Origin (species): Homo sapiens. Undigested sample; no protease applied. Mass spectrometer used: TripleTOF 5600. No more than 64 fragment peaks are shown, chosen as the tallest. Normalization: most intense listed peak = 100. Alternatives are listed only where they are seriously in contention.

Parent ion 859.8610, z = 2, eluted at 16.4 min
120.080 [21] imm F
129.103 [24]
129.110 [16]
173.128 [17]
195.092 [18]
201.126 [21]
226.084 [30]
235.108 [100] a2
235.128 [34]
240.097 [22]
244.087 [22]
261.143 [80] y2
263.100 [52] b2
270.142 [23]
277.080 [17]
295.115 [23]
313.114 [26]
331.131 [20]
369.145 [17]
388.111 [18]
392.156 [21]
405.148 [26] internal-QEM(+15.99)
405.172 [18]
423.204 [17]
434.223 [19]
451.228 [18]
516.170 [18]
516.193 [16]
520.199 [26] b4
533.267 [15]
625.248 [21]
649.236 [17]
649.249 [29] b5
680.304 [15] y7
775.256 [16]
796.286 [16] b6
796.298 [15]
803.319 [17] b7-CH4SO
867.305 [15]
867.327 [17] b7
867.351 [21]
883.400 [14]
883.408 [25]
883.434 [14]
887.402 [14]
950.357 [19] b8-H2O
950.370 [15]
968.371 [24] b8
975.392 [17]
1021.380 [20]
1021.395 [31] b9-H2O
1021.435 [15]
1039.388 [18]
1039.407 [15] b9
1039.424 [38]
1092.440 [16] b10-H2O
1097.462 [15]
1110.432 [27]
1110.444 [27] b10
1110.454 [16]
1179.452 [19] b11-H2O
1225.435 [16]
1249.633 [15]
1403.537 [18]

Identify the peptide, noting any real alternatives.
DFEQEM(+15.99)ATAASSSSLE, confident

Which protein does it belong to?
Actin, cytoplasmic 2 (ACTG1, P63261), residues 222 to 237 (not unique: other genes encoding it, 2).

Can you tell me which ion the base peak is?
The peak at m/z 235.108 belongs to a2, i.e. the first 2 residues (DF), charge 1+, minus CO.

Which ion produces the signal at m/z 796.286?
m/z 796.286 is due to b6, that is, the first 6 residues (DFEQEM), charge 1+.

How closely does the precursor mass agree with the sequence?
Theory gives m/z 859.8567; the error is then +5.0 ppm.